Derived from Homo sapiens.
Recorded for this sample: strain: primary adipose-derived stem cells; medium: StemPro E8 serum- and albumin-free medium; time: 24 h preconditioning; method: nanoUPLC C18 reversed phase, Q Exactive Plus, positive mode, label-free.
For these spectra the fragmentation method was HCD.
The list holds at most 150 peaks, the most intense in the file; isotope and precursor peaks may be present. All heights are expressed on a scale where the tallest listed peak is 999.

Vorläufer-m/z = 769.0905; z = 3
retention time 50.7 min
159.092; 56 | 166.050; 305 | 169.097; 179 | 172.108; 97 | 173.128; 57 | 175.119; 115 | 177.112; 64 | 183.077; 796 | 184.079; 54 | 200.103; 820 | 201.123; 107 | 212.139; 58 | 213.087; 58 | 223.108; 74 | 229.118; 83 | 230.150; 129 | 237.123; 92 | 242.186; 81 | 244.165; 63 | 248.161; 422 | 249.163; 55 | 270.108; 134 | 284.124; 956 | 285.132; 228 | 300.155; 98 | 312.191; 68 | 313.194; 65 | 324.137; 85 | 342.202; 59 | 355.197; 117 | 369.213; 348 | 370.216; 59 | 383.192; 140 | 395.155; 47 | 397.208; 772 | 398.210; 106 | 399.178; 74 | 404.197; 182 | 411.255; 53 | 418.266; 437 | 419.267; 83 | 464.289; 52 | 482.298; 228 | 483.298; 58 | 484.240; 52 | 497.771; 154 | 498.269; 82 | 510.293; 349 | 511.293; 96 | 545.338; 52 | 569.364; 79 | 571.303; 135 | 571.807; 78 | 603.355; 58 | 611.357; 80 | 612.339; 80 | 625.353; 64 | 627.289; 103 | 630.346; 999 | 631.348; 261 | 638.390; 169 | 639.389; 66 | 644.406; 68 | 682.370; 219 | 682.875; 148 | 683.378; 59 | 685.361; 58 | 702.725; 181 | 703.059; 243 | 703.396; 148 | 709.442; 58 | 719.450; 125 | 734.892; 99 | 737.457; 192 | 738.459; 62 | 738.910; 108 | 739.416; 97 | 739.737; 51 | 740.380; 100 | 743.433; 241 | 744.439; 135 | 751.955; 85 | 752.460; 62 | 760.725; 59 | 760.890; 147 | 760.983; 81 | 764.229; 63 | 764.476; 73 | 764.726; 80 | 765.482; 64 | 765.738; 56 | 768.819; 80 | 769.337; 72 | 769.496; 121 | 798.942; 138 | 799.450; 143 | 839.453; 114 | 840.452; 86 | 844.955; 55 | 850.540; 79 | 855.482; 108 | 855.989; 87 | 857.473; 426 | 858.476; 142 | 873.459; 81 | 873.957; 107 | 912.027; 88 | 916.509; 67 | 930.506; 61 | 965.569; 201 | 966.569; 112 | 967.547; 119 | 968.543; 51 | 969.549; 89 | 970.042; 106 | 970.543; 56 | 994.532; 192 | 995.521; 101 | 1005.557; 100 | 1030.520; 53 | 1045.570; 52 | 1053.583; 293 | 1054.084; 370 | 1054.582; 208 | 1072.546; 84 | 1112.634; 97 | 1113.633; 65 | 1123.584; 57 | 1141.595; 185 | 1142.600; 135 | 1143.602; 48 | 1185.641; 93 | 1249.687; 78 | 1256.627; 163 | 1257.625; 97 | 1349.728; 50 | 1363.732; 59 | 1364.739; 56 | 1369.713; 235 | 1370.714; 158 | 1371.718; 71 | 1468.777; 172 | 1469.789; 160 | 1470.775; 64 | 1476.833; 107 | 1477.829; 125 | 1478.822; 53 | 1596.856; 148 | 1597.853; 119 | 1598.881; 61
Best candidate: AQPADLLKVLDFHNLPDGITK
Confidence in the match: almost certain, 99%
Mods: none; Molecular formula: C105H169N27O31; Monoisotopic mass: 2304.2478 Da; Error: +0.8 ppm; Protein: Collagen alpha-1(V) chain (COL5A1, P20908); Residues: 37-57; Species: Homo sapiens; Observed mass: 2304.250 Da
Peak assignments:
630.346 → y6
284.124 → internal-PAD
200.103 → b2
183.077 → b2-17
397.208 → internal-PADL
418.266 → y4
857.473 → y8
248.161 → y2
1054.084 → y19^2 isotope
510.293 → internal-PADLL
1053.583 → y19^2
631.348 → y6 isotope
703.059 → y19^3 isotope
743.433 → y7
1369.713 → y12
285.132 → internal-FH
1054.582 → y19^2 2nd isotope
994.532 → y9
1141.595 → y10
702.725 → y19^3
169.097 → internal-PA
1468.777 → y13
638.390 → internal-PADLLK
1256.627 → y11
1469.789 → y13 isotope
1370.714 → y12 isotope
497.771 → y9^2
703.396 → y19^3 2nd isotope
799.450 → y14^2 isotope
858.476 → y8 isotope
383.192 → internal-LPDG
798.942 → y14^2
744.439 → y7 isotope
571.303 → y10^2
1142.600 → y10 isotope
270.108 → internal-PDG
230.150 → y2-18
855.482 → y15^2
201.123 → y4-17^2
398.210 → internal-PADL isotope
734.892 → y13^2
300.155 → internal-ADL
1257.625 → y11 isotope
172.108 → a2
511.293 → internal-PADLL isotope
912.027 → y16^2
855.989 → y15^2 isotope
229.118 → internal-DL
419.267 → y4 isotope
498.269 → y9^2 isotope
242.186 → internal-LK
612.339 → y6-18
571.807 → y10^2 isotope
399.178 → internal-FHN
1371.718 → y12 2nd isotope
639.389 → internal-PADLLK isotope
342.202 → internal-DLL
685.361 → y12^2
213.087 → internal-PD
1123.584 → y10-18
249.163 → y2 isotope
184.079 → b2-17 isotope
484.240 → internal-PDGIT
1143.602 → y10 2nd isotope